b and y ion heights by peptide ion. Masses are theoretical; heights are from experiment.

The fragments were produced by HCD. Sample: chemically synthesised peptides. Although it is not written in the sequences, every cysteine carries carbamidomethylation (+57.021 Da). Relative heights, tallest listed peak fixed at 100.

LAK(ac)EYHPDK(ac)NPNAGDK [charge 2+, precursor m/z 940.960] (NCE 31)
mz[147.113] = 6 [y1]
mz[319.161] = 14 [y3]
mz[355.234] = 20 [b3]
mz[390.198] = 18 [y4]
mz[484.277] = 15 [b4]
mz[601.294] = 52 [y6]
mz[647.340] = 13 [b5]
mz[699.326] = 4 [y12++]
mz[715.337] = 7 [y7]
mz[784.399] = 40 [b6]
mz[848.900] = 18 [y14++]
mz[885.442] = 15 [y8]
mz[1097.522] = 100 [y10]
mz[1166.584] = 5 [b9]
mz[1234.581] = 20 [y11]
mz[1280.627] = 31 [b10]
mz[1397.644] = 5 [y12]

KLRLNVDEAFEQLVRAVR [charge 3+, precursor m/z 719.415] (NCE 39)
mz[175.119] = 100 [y1]
mz[242.186] = 4 [b2]
mz[274.187] = 6 [y2]
mz[300.701] = 4 [y5++]
mz[345.224] = 19 [y3]
mz[357.243] = 4 [y6++]
mz[362.745] = 5 [b6++]
mz[398.287] = 11 [b3]
mz[420.259] = 23 [b7++]
mz[421.272] = 43 [y7++]
mz[484.780] = 15 [b8++]
mz[485.793] = 4 [y8++]
mz[501.326] = 3 [y4]
mz[511.371] = 3 [b4]
mz[520.298] = 21 [b9++]
mz[559.327] = 6 [y9++]
mz[593.833] = 6 [b10++]
mz[594.846] = 28 [y10++]
mz[600.394] = 3 [y5]
mz[625.414] = 6 [b5]
mz[658.354] = 6 [b11++]
mz[659.367] = 56 [y11++]
mz[716.881] = 11 [y12++]
mz[722.383] = 7 [b12++]
mz[724.483] = 5 [b6]
mz[766.415] = 12 [y13++]
mz[823.436] = 19 [y14++]
mz[828.459] = 2 [b14++]
mz[839.510] = 37 [b7]
mz[841.537] = 4 [y7]
mz[879.979] = 28 [y15++]
mz[906.510] = 9 [b15++]
mz[942.029] = 6 [b16++]
mz[968.552] = 17 [b8]
mz[970.579] = 3 [y8]
mz[991.563] = 7 [b17++]
mz[1039.589] = 18 [b9]
mz[1186.658] = 3 [b10]
mz[1315.700] = 6 [b11]

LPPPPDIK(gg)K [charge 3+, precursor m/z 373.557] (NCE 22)
mz[147.113] = 2 [y1]
mz[211.144] = 17 [b2]
mz[251.671] = 2 [y3++]
mz[308.197] = 4 [b3]
mz[357.711] = 5 [y5++]
mz[389.251] = 9 [y2]
mz[405.250] = 8 [b4]
mz[406.237] = 43 [y6++]
mz[454.764] = 100 [y7++]
mz[502.335] = 6 [y3]
mz[503.290] = 21 [y8++]
mz[714.414] = 14 [y5]
mz[811.467] = 9 [y6]

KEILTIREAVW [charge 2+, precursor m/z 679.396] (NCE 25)
mz[205.097] = 25 [y1]
mz[258.145] = 9 [b2]
mz[304.166] = 11 [y2]
mz[371.229] = 14 [b3]
mz[484.313] = 12 [b4]
mz[492.298] = 1 [b8++]
mz[527.816] = 22 [b9++]
mz[577.351] = 100 [b10++]
mz[585.361] = 4 [b5]
mz[660.346] = 10 [y5]
mz[698.445] = 4 [b6]
mz[773.430] = 10 [y6]
mz[854.546] = 2 [b7]
mz[874.478] = 35 [y7]
mz[983.588] = 2 [b8]
mz[987.562] = 32 [y8]
mz[1054.625] = 11 [b9]
mz[1100.646] = 39 [y9]
mz[1153.694] = 22 [b10]
mz[1229.689] = 34 [y10]

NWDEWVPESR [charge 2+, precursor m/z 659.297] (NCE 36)
mz[175.119] = 12 [y1]
mz[262.151] = 40 [y2]
mz[301.130] = 22 [b2]
mz[391.194] = 4 [y3]
mz[416.156] = 11 [b3]
mz[488.246] = 100 [y4]
mz[545.199] = 6 [b4]
mz[587.315] = 38 [y5]
mz[731.278] = 2 [b5]
mz[773.394] = 44 [y6]
mz[830.347] = 2 [b6]
mz[902.437] = 38 [y7]
mz[1017.464] = 67 [y8]

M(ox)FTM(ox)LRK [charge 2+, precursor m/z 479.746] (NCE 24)
mz[147.113] = 14 [y1]
mz[295.111] = 47 [b2]
mz[303.214] = 11 [y2]
mz[332.694] = 10 [y5++]
mz[396.159] = 11 [b3]
mz[406.228] = 12 [y6++]
mz[406.693] = 14 [b6++]
mz[416.298] = 16 [y3]
mz[543.194] = 5 [b4]
mz[563.333] = 23 [y4]
mz[656.278] = 3 [b5]
mz[664.381] = 100 [y5]
mz[811.449] = 22 [y6]
mz[812.379] = 10 [b6]

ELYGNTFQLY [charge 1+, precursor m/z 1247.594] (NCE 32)
mz[182.081] = 62 [y1]
mz[243.134] = 95 [b2]
mz[295.165] = 24 [y2]
mz[406.197] = 49 [b3]
mz[423.224] = 38 [y3]
mz[463.219] = 27 [b4]
mz[570.292] = 8 [y4]
mz[577.262] = 41 [b5]
mz[678.309] = 100 [b6]
mz[825.378] = 41 [b7]
mz[842.404] = 22 [y7]
mz[953.436] = 27 [b8]
mz[1005.468] = 8 [y8]
mz[1066.520] = 16 [b9]